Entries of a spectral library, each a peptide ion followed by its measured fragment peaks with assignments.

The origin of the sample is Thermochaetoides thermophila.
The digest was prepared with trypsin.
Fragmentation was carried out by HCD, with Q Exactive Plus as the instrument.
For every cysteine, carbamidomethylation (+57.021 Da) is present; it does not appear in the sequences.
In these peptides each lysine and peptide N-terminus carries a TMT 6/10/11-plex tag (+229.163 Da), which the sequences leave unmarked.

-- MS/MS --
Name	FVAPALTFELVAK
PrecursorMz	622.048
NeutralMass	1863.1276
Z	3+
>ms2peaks
  120.080; 41 "immonium F"
  136.075; 2
  169.097; 1 "int. AP"
  173.463; 3
  173.473; 2
  185.164; 2 "int. LV-CO"
  197.128; 4 "int. LT-H2O"
  213.159; 2 "int. LV"
  215.138; 4 "int. LT"
  221.128; 8 "int. TF-CO"
  230.170; 9 "tag ion"
  243.133; 2 "int. EL"
  249.123; 11 "int. TF"
  277.117; 17 "int. FE"
  322.701; 7
  358.219; 6
  365.217; 7
  375.272; 2
  376.275; 46 "y1"
  377.238; 4 "b1"
  378.165; 9 "int. TFE"
  390.201; 2 "int. FEL"
  414.761; 7
  442.283; 2
  446.309; 4
  447.312; 100 "y2"
  455.778; 2
  456.280; 37
  465.285; 21
  473.327; 2
  476.305; 9 "b2"
  491.249; 2 "int. LTFE"
  515.816; 6
  529.814; 15
  545.377; 3
  546.345; 2
  546.380; 67 "y3"
  547.343; 37 "b3"
  594.336; 6
  603.340; 2
  644.396; 2 "b4"
  658.461; 1
  659.335; 2 "int. PALTFE"
  659.464; 33 "y4"
  687.438; 3 "a5"
  714.431; 3
  715.433; 58 "b5"
  770.497; 4 "y5-H2O"
  788.507; 18 "y5"
  800.523; 4 "a6"
  827.517; 1
  828.517; 42 "b6"
  885.537; 5
  901.572; 2 "a7"
  910.553; 2
  911.554; 42 "b7-H2O"
  928.564; 1
  929.564; 36 "b7"
  935.574; 7 "y6"
  1036.620; 2 "y7"
  1058.620; 2 "b8-H2O"
  1076.631; 3 "b8"
  1205.674; 11 "b9"
  1318.758; 1 "b10"
Estimated confidence: 99%

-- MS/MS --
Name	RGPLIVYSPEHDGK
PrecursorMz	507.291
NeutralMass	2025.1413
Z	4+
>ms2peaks
  110.071; 68 "immonium H"
  136.075; 11 "immonium Y"
  173.469; 4
  175.119; 5
  199.107; 4 "int. PE-CO"
  208.152; 4
  227.102; 7 "int. PE"
  230.170; 12 "tag ion"
  248.180; 6
  253.093; 10 "int. HD"
  288.202; 24
  313.220; 7
  327.217; 4 "b4++"
  343.194; 48 "y4++"
  369.762; 8
  376.275; 13 "y1"
  383.759; 9 "b5++"
  419.296; 6
  424.247; 5
  426.265; 5 "b2-NH3"
  432.293; 4
  433.295; 96 "y2"
  456.242; 13 "y6++"
  478.949; 4
  484.283; 4
  489.306; 5 "int. LIVY"
  493.614; 14 "b11+++"
  499.758; 6 "y7++"
  500.827; 4
  502.789; 15 "p-H2O++++"
  503.039; 15 "p-NH3++++"
  514.825; 33 "b7++"
  521.301; 8
  531.957; 16 "b12+++"
  543.336; 4
  544.343; 9
  547.321; 4
  548.323; 100 "y3"
  552.314; 9
  557.840; 4
  558.341; 71 "b8++"
  581.289; 5 "y8++"
  606.868; 5 "b9++"
  624.350; 5
  624.681; 9
  630.824; 6 "y9++"
  636.402; 10 "b4-NH3"
  653.429; 5 "b4"
  657.392; 26
  670.890; 4
  671.389; 89 "b10++"
  673.443; 6
  685.382; 20 "y4"
  687.366; 4 "y10++"
  726.380; 25
  749.486; 7 "b5-NH3"
  766.514; 7 "b5"
  773.426; 4
  814.424; 6 "y5"
  837.586; 4 "a6"
  865.581; 9 "b6"
  911.481; 4 "y6"
  1028.642; 5 "b7"
  1115.677; 7 "b8"
Estimated confidence: 99%

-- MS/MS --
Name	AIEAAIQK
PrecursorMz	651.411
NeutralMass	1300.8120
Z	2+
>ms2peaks
  162.850; 2
  173.461; 4
  173.471; 10
  176.159; 6
  188.159; 3
  229.166; 3
  230.169; 66 "tag ion"
  273.211; 11 "a1"
  301.206; 31 "b1"
  315.257; 5
  343.252; 11
  376.274; 34 "y1"
  386.295; 7 "a2"
  414.290; 21 "b2"
  444.300; 4
  472.295; 14
  487.308; 4 "y2-NH3"
  504.332; 31 "y2"
  515.336; 4 "a3"
  539.337; 7
  543.332; 28 "b3"
  586.846; 4
  607.362; 3
  614.369; 25 "b4"
  617.417; 18 "y3"
  618.846; 4
  635.360; 7
  636.721; 6
  637.060; 3
  642.409; 7 "p-H2O++"
  642.909; 11
  643.401; 3
  645.383; 4
  646.052; 2
  657.411; 3 "a5"
  667.400; 6 "b5-H2O"
  685.406; 43 "b5"
  688.453; 22 "y4"
  735.420; 3
  759.491; 28 "y5"
  763.417; 11
  770.494; 4 "a6"
  798.491; 29 "b6"
  815.514; 3
  830.459; 14
  870.524; 3 "y6-H2O"
  876.011; 3
  888.532; 31 "y6"
  926.556; 16 "b7"
  942.484; 2
  944.573; 6
  945.564; 3
  959.500; 13
  1001.617; 27 "y7"
  1072.672; 14
  1126.678; 7
  1127.655; 4
  1128.619; 4
  1143.698; 49
  1144.700; 100
  1145.681; 37
  1146.619; 32
  1147.636; 15
  1148.693; 6
Estimated confidence: 99%